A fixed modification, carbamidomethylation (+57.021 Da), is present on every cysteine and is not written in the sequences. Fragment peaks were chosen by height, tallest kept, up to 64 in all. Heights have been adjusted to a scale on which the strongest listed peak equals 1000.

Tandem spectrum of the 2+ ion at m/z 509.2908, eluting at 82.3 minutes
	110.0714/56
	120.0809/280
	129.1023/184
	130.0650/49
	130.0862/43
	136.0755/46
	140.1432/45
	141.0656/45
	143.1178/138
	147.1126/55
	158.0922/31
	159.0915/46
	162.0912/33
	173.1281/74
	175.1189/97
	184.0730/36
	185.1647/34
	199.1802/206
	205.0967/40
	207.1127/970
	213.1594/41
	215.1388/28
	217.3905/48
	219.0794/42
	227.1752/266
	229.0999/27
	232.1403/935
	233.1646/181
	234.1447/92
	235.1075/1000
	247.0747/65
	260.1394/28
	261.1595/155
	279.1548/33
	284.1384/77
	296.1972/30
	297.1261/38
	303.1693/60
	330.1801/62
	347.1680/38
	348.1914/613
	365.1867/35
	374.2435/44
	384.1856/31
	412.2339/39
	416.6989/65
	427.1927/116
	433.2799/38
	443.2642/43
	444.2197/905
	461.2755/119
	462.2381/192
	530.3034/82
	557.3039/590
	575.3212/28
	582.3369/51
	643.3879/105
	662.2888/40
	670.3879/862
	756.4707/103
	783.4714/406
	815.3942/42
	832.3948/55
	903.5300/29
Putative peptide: SFILIPDGR [99%]
Elemental formula: C47H76N12O13; Mass error: +1.5 ppm; Bonds covered: 7 of 8; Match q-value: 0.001; Protein match: glutamate--tRNA ligase (A0A0F7SPM3); Location: 685-693; Taxon: Phaffia rhodozyma; Precursor neutral mass: 1016.567 Da
Identified fragments:
120.0809 imm F
158.0922 y1-NH3
175.1189 y1
199.1802 int IL-CO
207.1127 a2
227.1752 int IL
232.1403 y2
233.1646 int FI-CO
235.1075 b2
261.1595 int FI
279.1548 y5++
330.1801 b3-H2O
347.1680 y3
348.1914 b3
374.2435 int FIL
427.1927 y4-NH3
433.2799 a4
443.2642 b4-H2O
444.2197 y4
461.2755 b4
557.3039 y5
670.3879 y6
783.4714 y7
Looks chimeric with: GIKPWIQELPMSK (3+, m/z 509.62): y1 147.1126, y2 234.1447, y3 365.1867, y4 462.2381, y5 575.3212, b5 582.3369

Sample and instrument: Taxonomy: Phaffia rhodozyma. Sample details: strain: CBS 6938; genotype: wild type; material: cells; time: 12 h culture; extract: K-ε-GG ubiquitin remnant peptide enrichment. For digestion, trypsin was used. Precursors were fragmented using HCD; instrument: Q Exactive HF-X.